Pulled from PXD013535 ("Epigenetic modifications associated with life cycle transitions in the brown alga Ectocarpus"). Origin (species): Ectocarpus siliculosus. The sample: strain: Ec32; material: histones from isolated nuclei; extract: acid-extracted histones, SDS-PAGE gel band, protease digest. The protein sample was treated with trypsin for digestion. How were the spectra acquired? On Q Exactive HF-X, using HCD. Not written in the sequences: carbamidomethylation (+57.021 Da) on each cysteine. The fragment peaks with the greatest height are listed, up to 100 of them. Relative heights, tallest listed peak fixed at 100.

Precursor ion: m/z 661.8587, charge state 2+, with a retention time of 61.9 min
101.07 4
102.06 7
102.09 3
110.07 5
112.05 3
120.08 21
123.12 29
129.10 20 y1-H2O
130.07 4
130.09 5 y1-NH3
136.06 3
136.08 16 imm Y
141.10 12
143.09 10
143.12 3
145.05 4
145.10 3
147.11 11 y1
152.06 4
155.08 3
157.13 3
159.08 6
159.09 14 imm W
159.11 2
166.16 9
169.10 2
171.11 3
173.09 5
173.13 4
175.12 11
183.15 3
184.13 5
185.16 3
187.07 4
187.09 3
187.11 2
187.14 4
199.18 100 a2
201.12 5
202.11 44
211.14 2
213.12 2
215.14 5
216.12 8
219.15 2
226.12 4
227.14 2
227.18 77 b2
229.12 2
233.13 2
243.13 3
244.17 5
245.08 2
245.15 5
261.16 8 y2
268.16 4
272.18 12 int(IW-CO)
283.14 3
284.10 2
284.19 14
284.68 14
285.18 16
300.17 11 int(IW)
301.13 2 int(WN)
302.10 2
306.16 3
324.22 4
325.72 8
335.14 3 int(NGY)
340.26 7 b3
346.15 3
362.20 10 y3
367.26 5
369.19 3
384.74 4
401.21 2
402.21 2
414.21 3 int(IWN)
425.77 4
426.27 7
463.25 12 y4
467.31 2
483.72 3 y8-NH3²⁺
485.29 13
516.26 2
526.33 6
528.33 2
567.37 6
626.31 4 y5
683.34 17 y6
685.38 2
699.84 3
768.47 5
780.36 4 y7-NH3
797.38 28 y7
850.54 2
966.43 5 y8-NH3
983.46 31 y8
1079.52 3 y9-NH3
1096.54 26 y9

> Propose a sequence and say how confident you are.
LIIWNGYTTNK [99%]